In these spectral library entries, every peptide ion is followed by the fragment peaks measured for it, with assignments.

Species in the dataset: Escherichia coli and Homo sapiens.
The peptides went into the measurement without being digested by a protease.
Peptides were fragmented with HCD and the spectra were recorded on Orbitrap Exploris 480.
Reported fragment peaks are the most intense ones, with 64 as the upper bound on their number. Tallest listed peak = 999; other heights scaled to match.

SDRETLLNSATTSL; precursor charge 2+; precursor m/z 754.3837
1289.640	108 [b12]
1261.649	63 [a12]
1188.590	229 [b11]
1170.581	113 [b11-H2O]
1160.593	118 [a11]
1144.563	85
1087.541	434 [b10]
1059.546	220 [a10]
1016.505	195 [b9]
998.493	85 [b9-H2O]
988.511	91 [a9]
962.465	68
943.509	63
929.470	352 [b8]
815.428	507 [b7]
793.406	86
787.434	101 [a7]
746.414	66
736.380	62
728.377	62
702.344	261 [b6]
674.349	78 [a6]
636.317	145 [b12-H2O 2+]
627.811	82
627.309	69
594.796	65 [b11 2+]
589.253	74 [b5]
586.287	60 [b11-NH3 2+]
535.264	90 [b10-H2O 2+]
508.755	155 [b9 2+]
499.749	196 [b9-H2O 2+]
385.211	98
320.182	121 [y3]
284.162	67
272.125	87
242.115	81
240.135	66
228.135	83
219.135	507 [y2]
215.140	66
203.103	77
202.083	80
201.124	142 [y2-H2O]
201.088	60
200.103	84
189.087	256
187.144	61
187.108	159
186.124	70
185.093	243
184.072	67
173.129	132
171.077	143
167.020	131
161.092	118
159.113	422
159.093	65
159.077	62
136.076	299
134.994	60
132.102	139 [y1]
129.103	999
120.081	255
110.071	290
How sure: firm

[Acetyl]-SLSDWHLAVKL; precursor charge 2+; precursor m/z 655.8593
1068.586	174 [y9]
1051.527	168 [b9]
1023.529	34 [a9]
981.557	85 [y8]
952.453	324 [b8]
937.489	41
934.451	40 [b8-H2O]
922.478	60
881.416	180 [b7]
866.530	74 [y7]
823.409	47
809.393	134
768.331	198 [b6]
740.328	39
722.361	61
710.325	133
680.451	85 [y6]
647.357	34
639.279	89
631.270	35 [b5]
623.291	56
607.343	48
591.338	35 [y10 2+]
543.388	61 [y5]
543.279	55
534.795	60 [y9 2+]
526.199	44
508.269	37 [internal-WHLA]
445.191	40 [b4]
430.303	80 [y4]
427.181	45 [b4-H2O]
421.258	49 [internal-HLAV]
380.160	39
359.265	46 [y3]
322.187	34 [internal-HLA]
312.155	36 [b3-H2O]
298.141	39
260.197	310 [y2]
251.150	40 [internal-HL]
243.171	58 [y2-NH3]
243.135	79 [b2]
228.171	61 [internal-VK]
226.123	35
225.124	248 [b2-H2O]
215.139	37 [a2]
201.123	56 [internal-LS]
197.129	42
186.124	52
185.164	43
183.149	36
173.129	58 [internal-LS-CO]
169.097	39
167.020	84
159.092	127 [imm(W)]
147.113	40
143.118	45
136.076	312
134.993	62
134.045	85
132.102	68 [y1]
130.065	36
129.102	999
120.081	330
110.071	243 [imm(H)]
How sure: firm

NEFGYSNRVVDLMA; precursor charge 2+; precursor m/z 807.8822
1394.677	169 [b12]
1371.678	246 [y12]
1281.588	522 [b11]
1264.562	71 [b11-NH3]
1224.608	365 [y11]
1177.526	63
1167.575	198 [y10]
1166.564	132 [b10]
1151.589	112
1138.568	85 [a10]
1067.494	88 [b9]
1038.503	349
1004.519	310 [y9]
968.419	70 [b8]
923.468	78
917.489	76 [y8]
915.471	66
891.434	324
834.417	107
818.440	179
798.466	75
784.428	57
779.422	59
776.415	60
725.354	58
671.349	158
641.291	109 [b11 2+]
519.754	65
448.183	68 [b4]
391.161	235 [b3]
245.132	66 [internal-LM]
244.093	621 [b2]
240.135	55
229.119	129 [internal-DL]
226.119	58
226.083	233 [b2-H2O]
221.096	334 [y2]
217.137	100 [internal-LM-CO]
216.098	445 [a2]
215.140	72
202.083	70 [internal-SN]
201.124	177 [internal-DL-CO]
200.140	65
199.072	125
197.129	76
187.144	63
186.124	83
185.056	73
183.149	121
173.129	83
173.093	65
171.113	89
171.077	92
169.134	114
167.020	159
159.092	132
157.133	59
155.082	86
143.118	139
136.076	519 [imm(Y)]
134.994	115
129.103	999
120.081	644 [imm(F)]
110.071	510
How sure: firm